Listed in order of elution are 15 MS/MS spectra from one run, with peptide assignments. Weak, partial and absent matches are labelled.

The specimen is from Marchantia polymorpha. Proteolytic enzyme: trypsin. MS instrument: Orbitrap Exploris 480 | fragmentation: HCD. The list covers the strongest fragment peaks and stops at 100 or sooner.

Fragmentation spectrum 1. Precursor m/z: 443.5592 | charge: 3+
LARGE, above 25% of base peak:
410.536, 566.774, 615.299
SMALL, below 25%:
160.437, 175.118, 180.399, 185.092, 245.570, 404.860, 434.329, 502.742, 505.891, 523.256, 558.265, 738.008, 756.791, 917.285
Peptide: VPSNNSSSRPQR (90%)
Elemental formula: C52H89N21O20; Calculated monoisotopic mass: 1327.6593 Da; Mass error: -2.6 ppm; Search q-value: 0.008
Explained peaks:
m/z 566.774: y10(2+)
m/z 615.299: y11(2+)
m/z 410.536: y11(3+)
m/z 523.256: y9(2+)
m/z 558.265: y10-NH3(2+)
m/z 175.118: y1
m/z 185.092: internal PS

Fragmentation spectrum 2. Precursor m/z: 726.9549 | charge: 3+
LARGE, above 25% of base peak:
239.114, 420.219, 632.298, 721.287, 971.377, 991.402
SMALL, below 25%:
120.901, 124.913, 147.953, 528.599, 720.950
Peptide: HTSTEQHDDHEDDPDSSAR (60%)
Explained peaks:
m/z 632.298: y6
m/z 239.114: b2
m/z 721.287: p-NH3(3+)
m/z 420.219: y4
m/z 991.402: y9
m/z 720.950: p-H2O(3+)

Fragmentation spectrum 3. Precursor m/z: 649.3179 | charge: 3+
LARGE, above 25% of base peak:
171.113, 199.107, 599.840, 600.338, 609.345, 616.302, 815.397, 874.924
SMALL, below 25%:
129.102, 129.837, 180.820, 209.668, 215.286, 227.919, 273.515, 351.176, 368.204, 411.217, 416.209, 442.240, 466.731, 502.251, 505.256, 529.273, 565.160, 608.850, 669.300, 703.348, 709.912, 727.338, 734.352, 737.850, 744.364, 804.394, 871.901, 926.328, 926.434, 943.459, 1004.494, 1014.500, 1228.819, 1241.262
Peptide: TPPAHAQTQAQAQSSSHAK (99%)
Elemental formula: C80H128N28O29; Calculated monoisotopic mass: 1944.9402 Da; Mass error: -4.3 ppm; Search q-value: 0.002
Explained peaks:
m/z 171.113: a2
m/z 815.397: y8
m/z 616.302: y6
m/z 199.107: b2
m/z 1014.500: y10
m/z 744.364: y7
m/z 727.338: y7-NH3
m/z 466.731: b9(2+)
m/z 943.459: y9
m/z 926.434: y9-NH3
m/z 703.348: b7
m/z 502.251: b10(2+)
m/z 804.394: b8
m/z 442.240: y4
m/z 529.273: y5
m/z 129.102: y1-H2O

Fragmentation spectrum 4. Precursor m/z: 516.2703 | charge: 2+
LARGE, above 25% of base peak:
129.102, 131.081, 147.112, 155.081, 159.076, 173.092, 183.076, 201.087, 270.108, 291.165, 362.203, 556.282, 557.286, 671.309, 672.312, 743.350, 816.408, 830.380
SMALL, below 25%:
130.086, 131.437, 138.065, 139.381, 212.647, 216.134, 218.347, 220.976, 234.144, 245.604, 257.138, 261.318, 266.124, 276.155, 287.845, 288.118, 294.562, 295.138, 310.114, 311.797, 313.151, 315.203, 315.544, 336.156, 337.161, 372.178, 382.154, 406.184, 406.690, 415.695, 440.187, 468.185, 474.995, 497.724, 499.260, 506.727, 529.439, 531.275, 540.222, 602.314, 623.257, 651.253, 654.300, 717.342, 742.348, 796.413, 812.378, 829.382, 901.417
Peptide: SKVDAPSAEK (90%)
Elemental formula: C43H74N12O17; Calculated monoisotopic mass: 1030.5295 Da; Mass error: -3.3 ppm; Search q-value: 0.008
Explained peaks:
m/z 129.102: y1-H2O
m/z 147.112: y1
m/z 816.408: y8
m/z 717.342: y7
m/z 531.275: y5
m/z 216.134: b2
m/z 602.314: y6
m/z 130.086: y1-NH3
m/z 315.203: b3
m/z 276.155: y2
m/z 257.138: y5-H2O(2+)

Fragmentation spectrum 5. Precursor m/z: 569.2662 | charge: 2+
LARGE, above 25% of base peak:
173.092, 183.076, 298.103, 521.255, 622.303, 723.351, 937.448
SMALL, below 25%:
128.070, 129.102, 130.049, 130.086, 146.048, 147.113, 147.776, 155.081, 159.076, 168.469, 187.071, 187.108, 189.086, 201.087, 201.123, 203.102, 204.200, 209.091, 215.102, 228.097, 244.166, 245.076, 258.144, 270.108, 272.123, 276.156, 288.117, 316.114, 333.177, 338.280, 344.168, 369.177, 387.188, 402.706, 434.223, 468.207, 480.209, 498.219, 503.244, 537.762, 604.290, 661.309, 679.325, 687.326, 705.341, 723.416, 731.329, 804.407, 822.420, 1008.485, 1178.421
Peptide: EADVTTSTGEK (99%)
Elemental formula: C45H76N12O22; Calculated monoisotopic mass: 1136.5197 Da; Mass error: -1.6 ppm; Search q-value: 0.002
Explained peaks:
m/z 723.351: y7
m/z 622.303: y6
m/z 173.092: a2
m/z 298.103: b3-H2O
m/z 937.448: y9
m/z 521.255: y5
m/z 183.076: b2-H2O
m/z 187.108: internal DV-CO
m/z 822.420: y8
m/z 333.177: y3
m/z 434.223: y4
m/z 129.102: y1-H2O
m/z 316.114: b3
m/z 147.113: y1
m/z 705.341: y7-H2O
m/z 201.087: b2
m/z 498.219: b5-H2O
m/z 201.123: internal VT
m/z 387.188: internal ADVT
m/z 1008.485: y10
m/z 130.086: y1-NH3
m/z 402.706: y8-H2O(2+)
m/z 159.076: internal TG
m/z 258.144: y2-H2O
m/z 503.244: y5-H2O
m/z 604.290: y6-H2O
m/z 276.156: y2
m/z 203.102: internal TT
m/z 215.102: internal DV
m/z 804.407: y8-H2O
m/z 187.071: internal AD
m/z 189.086: internal TS
m/z 288.117: a3

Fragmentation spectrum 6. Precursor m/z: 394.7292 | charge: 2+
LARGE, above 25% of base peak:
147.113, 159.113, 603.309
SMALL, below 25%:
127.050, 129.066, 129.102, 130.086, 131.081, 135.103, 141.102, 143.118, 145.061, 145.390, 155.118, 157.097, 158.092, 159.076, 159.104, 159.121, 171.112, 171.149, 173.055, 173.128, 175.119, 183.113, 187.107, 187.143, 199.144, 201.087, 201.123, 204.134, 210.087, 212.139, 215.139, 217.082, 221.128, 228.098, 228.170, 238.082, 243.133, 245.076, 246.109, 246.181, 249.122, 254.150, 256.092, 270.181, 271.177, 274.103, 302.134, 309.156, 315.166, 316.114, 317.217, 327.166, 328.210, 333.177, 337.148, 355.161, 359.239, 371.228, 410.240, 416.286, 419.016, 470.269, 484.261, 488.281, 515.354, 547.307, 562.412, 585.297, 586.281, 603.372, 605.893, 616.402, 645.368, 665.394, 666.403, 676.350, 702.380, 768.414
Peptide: DGTVVAVK (95%)
Elemental formula: C34H61N9O12; Calculated monoisotopic mass: 787.4440 Da; Mass error: -0.2 ppm; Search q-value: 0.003
Explained peaks:
m/z 147.113: y1
m/z 416.286: y4
m/z 129.102: y1-H2O
m/z 246.181: y2
m/z 130.086: y1-NH3
m/z 317.217: y3
m/z 515.354: y5
m/z 270.181: internal VVA
m/z 173.055: b2
m/z 145.061: a2
m/z 328.210: y7-H2O(2+)
m/z 256.092: b3-H2O
m/z 616.402: y6
m/z 274.103: b3
m/z 228.170: y2-H2O
m/z 355.161: b4-H2O
m/z 246.109: a3
m/z 371.228: internal TVVA

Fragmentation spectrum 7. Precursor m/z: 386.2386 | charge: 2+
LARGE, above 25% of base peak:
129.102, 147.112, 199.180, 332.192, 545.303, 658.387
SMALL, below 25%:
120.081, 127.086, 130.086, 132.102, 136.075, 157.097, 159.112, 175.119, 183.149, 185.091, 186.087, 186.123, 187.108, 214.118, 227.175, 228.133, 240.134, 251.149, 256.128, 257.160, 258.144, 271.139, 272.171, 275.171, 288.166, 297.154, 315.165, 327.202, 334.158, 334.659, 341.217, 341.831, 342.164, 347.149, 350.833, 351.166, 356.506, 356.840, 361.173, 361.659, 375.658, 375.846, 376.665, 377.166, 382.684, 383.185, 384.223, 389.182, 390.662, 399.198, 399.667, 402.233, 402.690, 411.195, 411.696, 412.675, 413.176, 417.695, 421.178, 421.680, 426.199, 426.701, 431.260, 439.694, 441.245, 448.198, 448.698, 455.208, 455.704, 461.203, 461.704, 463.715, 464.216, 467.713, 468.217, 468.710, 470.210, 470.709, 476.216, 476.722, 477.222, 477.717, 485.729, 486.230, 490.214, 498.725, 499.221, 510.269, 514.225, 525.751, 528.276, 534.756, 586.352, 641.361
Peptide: LLNVGQK (95%)
Elemental formula: C34H62N10O10; Calculated monoisotopic mass: 770.4650 Da; Mass error: -3.1 ppm; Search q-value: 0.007
Explained peaks:
m/z 199.180: a2
m/z 545.303: y5
m/z 658.387: y6
m/z 332.192: y3
m/z 129.102: y1-H2O
m/z 147.112: y1
m/z 130.086: y1-NH3
m/z 431.260: y4
m/z 528.276: y5-NH3
m/z 186.123: internal NV-CO
m/z 214.118: internal NV
m/z 227.175: b2
m/z 157.097: internal VG
m/z 258.144: y2-NH3
m/z 228.133: internal LN
m/z 341.217: b3
m/z 275.171: y2
m/z 186.087: internal GQ
m/z 271.139: internal NVG
m/z 257.160: y2-H2O
m/z 315.165: y3-NH3
m/z 641.361: y6-NH3
m/z 399.198: internal NVGQ
m/z 327.202: internal LNV
m/z 384.223: internal LNVG

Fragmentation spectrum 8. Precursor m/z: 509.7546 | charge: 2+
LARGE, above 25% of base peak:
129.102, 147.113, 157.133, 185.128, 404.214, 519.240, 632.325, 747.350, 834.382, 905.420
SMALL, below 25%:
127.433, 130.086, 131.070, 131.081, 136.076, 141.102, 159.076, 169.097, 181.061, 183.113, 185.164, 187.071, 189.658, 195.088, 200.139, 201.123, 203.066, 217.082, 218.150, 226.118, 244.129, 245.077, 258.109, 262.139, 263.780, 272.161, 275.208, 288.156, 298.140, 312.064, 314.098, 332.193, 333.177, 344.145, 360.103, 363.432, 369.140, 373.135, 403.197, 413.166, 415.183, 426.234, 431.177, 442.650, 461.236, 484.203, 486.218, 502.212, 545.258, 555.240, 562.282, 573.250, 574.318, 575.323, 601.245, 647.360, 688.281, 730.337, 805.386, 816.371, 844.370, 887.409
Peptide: no peptide assigned

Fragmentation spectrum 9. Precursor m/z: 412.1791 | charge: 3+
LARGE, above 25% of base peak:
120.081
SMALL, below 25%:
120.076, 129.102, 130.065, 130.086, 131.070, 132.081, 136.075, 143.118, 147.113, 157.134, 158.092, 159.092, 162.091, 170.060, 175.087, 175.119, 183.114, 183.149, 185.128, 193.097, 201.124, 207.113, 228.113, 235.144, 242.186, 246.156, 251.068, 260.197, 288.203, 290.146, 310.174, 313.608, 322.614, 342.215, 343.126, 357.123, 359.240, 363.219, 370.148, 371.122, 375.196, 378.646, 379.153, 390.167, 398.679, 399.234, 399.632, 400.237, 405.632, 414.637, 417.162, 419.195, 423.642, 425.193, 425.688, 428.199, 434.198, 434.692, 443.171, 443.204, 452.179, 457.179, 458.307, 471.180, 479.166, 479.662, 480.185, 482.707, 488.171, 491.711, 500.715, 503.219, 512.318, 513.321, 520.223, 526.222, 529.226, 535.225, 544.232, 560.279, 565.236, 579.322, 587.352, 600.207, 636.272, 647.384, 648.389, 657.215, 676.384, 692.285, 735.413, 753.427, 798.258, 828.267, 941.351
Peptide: not identified

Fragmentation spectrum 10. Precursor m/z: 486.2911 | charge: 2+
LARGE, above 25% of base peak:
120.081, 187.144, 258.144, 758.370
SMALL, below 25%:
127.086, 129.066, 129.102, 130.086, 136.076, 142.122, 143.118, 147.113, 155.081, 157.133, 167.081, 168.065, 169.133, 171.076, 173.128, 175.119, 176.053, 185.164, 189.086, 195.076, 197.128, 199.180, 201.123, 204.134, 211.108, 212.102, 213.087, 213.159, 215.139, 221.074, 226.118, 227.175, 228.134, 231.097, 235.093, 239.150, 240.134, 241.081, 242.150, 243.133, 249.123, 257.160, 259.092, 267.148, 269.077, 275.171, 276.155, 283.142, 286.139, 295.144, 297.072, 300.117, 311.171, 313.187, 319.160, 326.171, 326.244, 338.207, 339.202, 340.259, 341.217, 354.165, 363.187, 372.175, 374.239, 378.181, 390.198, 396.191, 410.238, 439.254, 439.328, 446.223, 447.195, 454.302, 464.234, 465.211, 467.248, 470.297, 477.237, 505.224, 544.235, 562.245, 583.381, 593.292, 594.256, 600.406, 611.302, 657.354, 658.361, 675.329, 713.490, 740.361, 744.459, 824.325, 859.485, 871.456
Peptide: EELLLVQK (80%)
Explained peaks:
m/z 258.144: y2-NH3
m/z 600.406: y5
m/z 374.239: y3
m/z 147.113: y1
m/z 275.171: y2
m/z 231.097: a2
m/z 129.102: y1-H2O
m/z 259.092: b2
m/z 257.160: y2-H2O
m/z 354.165: b3-H2O
m/z 713.490: y6
m/z 241.081: b2-H2O
m/z 130.086: y1-NH3
m/z 467.248: b4-H2O
m/z 340.259: internal LLL
m/z 341.217: internal LVQ
m/z 372.175: b3
m/z 470.297: y4-NH3
m/z 326.244: internal LLV
m/z 454.302: internal LLVQ
m/z 583.381: y5-NH3
m/z 439.328: internal LLLV
Another precursor seems to contribute: TIFFTSEK (2+), giving b2 215.139, y2 276.155, y3 363.187, y4 464.234, y5 611.302, y6 758.370, y7 871.456

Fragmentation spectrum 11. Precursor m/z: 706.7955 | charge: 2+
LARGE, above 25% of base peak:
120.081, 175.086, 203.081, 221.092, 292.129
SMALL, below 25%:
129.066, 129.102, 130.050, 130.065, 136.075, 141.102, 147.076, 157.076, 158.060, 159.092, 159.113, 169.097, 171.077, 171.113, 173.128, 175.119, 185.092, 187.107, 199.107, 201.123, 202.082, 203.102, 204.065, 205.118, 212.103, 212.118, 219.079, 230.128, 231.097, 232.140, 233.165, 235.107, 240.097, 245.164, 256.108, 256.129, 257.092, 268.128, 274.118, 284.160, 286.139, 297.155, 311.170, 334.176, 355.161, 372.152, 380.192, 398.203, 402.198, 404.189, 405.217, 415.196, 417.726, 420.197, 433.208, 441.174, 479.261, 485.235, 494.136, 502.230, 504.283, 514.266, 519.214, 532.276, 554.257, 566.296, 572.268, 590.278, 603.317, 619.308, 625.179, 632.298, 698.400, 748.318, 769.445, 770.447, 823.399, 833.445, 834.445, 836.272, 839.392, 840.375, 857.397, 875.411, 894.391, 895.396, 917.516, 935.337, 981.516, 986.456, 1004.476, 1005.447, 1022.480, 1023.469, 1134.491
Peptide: unassigned

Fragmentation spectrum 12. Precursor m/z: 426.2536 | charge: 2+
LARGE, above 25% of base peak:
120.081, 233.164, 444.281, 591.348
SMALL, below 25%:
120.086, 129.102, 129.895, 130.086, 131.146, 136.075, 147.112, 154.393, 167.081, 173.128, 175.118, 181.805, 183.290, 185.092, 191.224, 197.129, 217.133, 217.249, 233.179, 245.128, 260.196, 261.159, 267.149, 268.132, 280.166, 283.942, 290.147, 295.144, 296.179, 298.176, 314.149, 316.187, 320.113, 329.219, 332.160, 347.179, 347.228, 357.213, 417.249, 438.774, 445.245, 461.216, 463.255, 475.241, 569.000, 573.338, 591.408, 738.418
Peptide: LFFPSLK (95%)
Elemental formula: C44H66N8O9; Calculated monoisotopic mass: 850.4953 Da; Mass error: -3.1 ppm; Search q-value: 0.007
Explained peaks:
m/z 120.081: F immonium
m/z 233.164: a2
m/z 444.281: y4
m/z 591.348: y5
m/z 738.418: y6
m/z 261.159: b2
m/z 260.196: y2
m/z 280.166: internal PSL-H2O
m/z 347.228: y3
m/z 298.176: internal PSL
m/z 147.112: y1
m/z 185.092: internal PS
m/z 129.102: y1-H2O
m/z 573.338: y5-H2O
m/z 245.128: internal FP
m/z 314.149: internal FPS-H2O
m/z 332.160: internal FPS
m/z 167.081: internal PS-H2O
m/z 445.245: internal FPSL
m/z 217.133: internal FP-CO
m/z 267.149: internal FF-CO
m/z 417.249: p-H2O(2+)
m/z 130.086: y1-NH3
m/z 295.144: internal FF
m/z 329.219: y3-H2O
m/z 296.179: y5(2+)

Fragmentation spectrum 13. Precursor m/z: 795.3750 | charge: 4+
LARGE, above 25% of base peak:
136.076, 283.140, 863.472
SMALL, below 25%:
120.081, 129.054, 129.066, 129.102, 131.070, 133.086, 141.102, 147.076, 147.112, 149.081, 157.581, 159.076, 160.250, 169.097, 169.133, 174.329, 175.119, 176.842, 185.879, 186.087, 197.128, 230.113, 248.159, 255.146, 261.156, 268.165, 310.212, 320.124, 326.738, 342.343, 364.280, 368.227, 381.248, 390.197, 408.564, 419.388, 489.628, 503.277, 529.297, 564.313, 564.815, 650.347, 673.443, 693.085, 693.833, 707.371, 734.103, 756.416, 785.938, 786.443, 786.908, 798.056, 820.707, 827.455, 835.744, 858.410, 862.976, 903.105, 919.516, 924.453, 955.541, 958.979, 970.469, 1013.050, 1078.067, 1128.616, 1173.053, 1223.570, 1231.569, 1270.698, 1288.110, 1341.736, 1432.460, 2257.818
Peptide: no peptide assigned

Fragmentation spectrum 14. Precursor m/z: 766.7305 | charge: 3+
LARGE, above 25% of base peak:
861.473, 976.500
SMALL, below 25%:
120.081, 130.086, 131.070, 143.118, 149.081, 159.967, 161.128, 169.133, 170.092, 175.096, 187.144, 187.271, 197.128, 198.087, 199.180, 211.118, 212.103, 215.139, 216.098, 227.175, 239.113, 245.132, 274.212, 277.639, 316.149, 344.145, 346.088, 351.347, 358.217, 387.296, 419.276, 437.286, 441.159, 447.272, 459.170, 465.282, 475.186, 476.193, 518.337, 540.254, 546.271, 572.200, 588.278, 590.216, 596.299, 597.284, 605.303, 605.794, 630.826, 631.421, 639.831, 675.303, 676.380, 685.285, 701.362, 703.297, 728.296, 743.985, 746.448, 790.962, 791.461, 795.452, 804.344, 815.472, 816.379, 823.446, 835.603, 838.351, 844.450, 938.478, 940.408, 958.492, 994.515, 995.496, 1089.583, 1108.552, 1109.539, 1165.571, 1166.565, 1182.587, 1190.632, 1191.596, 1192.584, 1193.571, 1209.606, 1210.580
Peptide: no peptide assigned

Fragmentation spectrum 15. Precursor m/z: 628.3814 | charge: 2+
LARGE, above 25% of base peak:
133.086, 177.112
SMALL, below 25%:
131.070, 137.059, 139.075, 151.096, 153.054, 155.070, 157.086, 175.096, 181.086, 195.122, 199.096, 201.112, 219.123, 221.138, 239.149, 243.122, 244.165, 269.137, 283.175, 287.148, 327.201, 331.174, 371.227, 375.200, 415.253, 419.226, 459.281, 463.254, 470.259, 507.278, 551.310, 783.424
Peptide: no confident match